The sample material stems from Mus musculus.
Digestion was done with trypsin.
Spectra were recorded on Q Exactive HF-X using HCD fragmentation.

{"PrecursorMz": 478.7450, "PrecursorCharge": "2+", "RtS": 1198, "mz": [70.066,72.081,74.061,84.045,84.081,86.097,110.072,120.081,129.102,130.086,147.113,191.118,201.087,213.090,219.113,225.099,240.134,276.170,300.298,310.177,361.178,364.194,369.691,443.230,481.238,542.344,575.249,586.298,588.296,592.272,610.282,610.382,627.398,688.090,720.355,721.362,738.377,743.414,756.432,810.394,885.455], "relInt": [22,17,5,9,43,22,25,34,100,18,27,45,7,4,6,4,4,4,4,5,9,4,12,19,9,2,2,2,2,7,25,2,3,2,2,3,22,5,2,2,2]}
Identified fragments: 147.113: y1+ +K, 310.177: y2+ +Y, 481.238: y4+ +GN, 610.282: y5+ +E, 738.377: y6+ +K, 369.691: y6++, 885.455: y7+ +F, 443.230: y7++, 219.113: b2+ +AF, 810.394: b7+, 129.102: y1-H2O+, 130.086: y1-NH3+, 592.272: y5-H2O+, 720.355: y6-H2O+, 721.362: y6-NH3+, 361.178: y6-NH3++, 191.118: a2+, 276.170: internal-FK, 84.045: immonium E-H2O, 84.081: immonium K-NH3, 120.081: immonium F
Sequence: AFKEGNYK (99%)
Formula: C44H65N11O13; Calculated monoisotopic mass: 955.4763 Da; Error: -0.9 ppm; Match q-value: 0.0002; From protein: DnaJ homolog subfamily C member 7 (Dnajc7, Q9QYI3); Residues whose order the peaks leave open: G5-N6